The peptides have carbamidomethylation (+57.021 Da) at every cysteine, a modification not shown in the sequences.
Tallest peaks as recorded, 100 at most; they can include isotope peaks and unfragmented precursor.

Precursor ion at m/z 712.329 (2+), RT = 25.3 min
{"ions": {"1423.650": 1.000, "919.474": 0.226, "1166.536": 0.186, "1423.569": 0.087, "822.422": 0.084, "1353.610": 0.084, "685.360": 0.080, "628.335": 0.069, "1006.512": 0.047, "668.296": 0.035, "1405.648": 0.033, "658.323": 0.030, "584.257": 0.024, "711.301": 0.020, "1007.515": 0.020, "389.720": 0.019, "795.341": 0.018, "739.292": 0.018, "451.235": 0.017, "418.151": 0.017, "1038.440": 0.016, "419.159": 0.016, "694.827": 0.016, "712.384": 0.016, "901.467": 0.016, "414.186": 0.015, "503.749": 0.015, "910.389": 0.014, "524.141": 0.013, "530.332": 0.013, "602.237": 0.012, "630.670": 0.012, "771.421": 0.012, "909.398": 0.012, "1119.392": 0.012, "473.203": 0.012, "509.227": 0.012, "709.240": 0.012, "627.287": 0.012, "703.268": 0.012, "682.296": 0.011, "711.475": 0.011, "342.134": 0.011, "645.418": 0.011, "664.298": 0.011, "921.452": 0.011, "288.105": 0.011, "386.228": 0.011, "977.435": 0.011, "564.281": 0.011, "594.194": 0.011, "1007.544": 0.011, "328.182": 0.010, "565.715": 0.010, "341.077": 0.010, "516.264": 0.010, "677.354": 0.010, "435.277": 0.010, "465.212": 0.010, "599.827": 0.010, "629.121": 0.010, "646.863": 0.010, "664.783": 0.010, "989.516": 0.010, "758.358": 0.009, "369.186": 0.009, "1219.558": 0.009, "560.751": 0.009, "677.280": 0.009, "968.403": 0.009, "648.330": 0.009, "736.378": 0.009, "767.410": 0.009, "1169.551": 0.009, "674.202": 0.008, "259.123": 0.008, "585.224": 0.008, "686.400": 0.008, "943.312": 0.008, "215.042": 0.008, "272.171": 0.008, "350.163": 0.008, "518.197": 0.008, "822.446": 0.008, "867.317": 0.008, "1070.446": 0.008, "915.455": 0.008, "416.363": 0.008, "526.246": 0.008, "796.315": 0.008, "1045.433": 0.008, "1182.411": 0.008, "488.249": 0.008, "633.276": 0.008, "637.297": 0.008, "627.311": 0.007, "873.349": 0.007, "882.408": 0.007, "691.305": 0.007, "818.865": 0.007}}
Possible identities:
1. AWCSPHGIENPR (99%)
Calculated monoisotopic mass: 1422.6463 Da
Bonds covered: 9 of 11
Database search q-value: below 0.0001
Precursor neutral mass: 1422.643 Da
Order not shown by the fragments: A1-W2, P11-R12
Fragment assignments: 1423.650 prec, 919.474 y8, 1166.536 y10, 822.422 y7, 685.360 y6, 628.335 y5, 1006.512 y9, 668.296 y11-NH3 2+, 711.301 a6, 1007.515 y9 13C, 739.292 b6, 451.235 y8-H2O 2+, 418.151 b3, 1038.440 b9, 901.467 y8-H2O, 503.749 y9 2+, 602.237 b5, 909.398 b8, 369.186 y3-NH3, 272.171 y2, 796.315 b7

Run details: Protease used: trypsin. Acquisition was done on timsTOF Pro.